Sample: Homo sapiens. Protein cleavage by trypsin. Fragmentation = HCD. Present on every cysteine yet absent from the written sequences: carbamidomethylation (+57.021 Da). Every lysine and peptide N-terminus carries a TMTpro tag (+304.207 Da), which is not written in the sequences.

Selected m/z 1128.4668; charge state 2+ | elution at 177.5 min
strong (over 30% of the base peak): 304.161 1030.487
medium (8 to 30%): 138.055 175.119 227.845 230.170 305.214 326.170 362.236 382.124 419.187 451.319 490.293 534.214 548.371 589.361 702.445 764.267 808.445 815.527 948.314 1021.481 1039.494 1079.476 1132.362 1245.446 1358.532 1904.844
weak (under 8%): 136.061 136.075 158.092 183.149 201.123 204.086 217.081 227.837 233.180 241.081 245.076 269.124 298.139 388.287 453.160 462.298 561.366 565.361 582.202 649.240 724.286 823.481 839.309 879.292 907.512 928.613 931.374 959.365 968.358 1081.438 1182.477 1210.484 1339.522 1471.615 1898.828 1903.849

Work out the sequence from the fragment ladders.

Precursor neutral mass is 2254.919 Da (m/z 1128.4668, charge state 2+).

Start at 19.018 (water plus a proton) and follow the y series from the C-terminus:
y1 175.119: +156.101 = R
y2 304.161: +129.042 = E
y3 419.187: +115.026 = D
y4 534.214: +115.027 = D
y5 649.240: +115.026 = D
y6 764.267: +115.027 = D
y7 879.292: +115.025 = D
The gap from the last y ion to the whole peptide (MH+) is 1376.63, which corresponds to residues not identified by this step

The b series goes from the N-terminus, and its starting value is a proton (1.007):
b1 362.236: +361.229 = G with the terminal +304.21
b2 490.293: +128.057 = Q
b3 589.361: +99.068 = V
b4 702.445: +113.084 = L/I
b5 815.527: +113.082 = L/I
b6 928.613: +113.086 = L/I

b 928.613 plus y 879.292 differs from the neutral mass plus two protons by 449.03 = residues not identified by this step

Partial sequence: GQVLLL[gap 449.03]DDDDDER. I and L are not distinguished.

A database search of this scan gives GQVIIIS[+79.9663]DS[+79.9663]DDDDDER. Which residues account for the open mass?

449.03 Da is S[+79.9663]DS[+79.9663], whose residues add up to 449.024.
Whole peptide: calculated 2254.920 Da, measured 2254.919.

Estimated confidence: 99%
Peak identities: 175.119 y1 | 304.161 y2 | 419.187 y3 | 534.214 y4 | 649.240 y5 | 764.267 y6 | 879.292 y7 | 362.236 b1 | 490.293 b2 | 589.361 b3 | 702.445 b4 | 815.527 b5 | 928.613 b6 | 158.092 y1-NH3 | 948.314 y8-H3PO4 | 462.298 a2 | 561.366 a3 | 1079.476 p-H3PO4++ | 305.214 cleaved tag